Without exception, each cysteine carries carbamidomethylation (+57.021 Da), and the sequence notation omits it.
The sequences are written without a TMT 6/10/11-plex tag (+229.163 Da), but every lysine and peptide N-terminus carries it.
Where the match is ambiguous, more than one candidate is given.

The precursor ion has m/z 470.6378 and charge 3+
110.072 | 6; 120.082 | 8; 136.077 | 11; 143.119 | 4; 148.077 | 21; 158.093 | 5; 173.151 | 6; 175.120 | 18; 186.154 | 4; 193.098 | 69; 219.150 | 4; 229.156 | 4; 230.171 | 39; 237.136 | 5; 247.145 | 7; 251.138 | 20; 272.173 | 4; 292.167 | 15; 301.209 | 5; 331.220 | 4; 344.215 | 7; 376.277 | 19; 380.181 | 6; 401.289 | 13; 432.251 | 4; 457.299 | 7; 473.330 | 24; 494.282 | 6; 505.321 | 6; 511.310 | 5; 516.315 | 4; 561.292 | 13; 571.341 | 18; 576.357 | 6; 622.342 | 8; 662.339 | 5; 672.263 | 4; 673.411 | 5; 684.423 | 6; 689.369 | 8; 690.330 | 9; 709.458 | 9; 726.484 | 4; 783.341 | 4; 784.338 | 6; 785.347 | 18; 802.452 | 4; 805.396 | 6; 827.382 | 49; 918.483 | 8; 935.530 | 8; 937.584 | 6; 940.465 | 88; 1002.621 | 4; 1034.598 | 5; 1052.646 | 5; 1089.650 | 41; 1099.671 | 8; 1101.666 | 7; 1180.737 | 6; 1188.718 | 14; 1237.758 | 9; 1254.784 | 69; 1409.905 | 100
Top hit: NLNLPRPK
Confidence: 90%
Modified residues: only the fixed ones
Formula: C58[13C]8H114N16[15N]2O15
Monoisotopic mass: 1408.8920 Da
Intensity explained: 26%
Cleavages seen: 6 of 7
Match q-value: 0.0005
Neutral mass: 1408.892 Da
Peak labels:
| m/z | ion |
|---|---|
| 376.277 | y1 |
| 473.330 | y2 |
| 726.484 | y4 |
| 344.215 | b1 |
| 457.299 | b2 |
| 571.341 | b3 |
| 684.423 | b4 |
| 937.584 | b6 |
| 709.458 | y4-NH3 |
| 1409.905 | precursor |
| 230.171 | cleaved tag |

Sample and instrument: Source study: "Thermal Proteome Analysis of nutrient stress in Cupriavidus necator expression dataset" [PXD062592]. This sample is of Cupriavidus necator H16 origin. Experimental condition: strain: H16; material: cells. Proteins were subjected to digestion with trypsin. MS instrument: Q Exactive. Charge deconvolution was applied to those fragments whose charge was readable.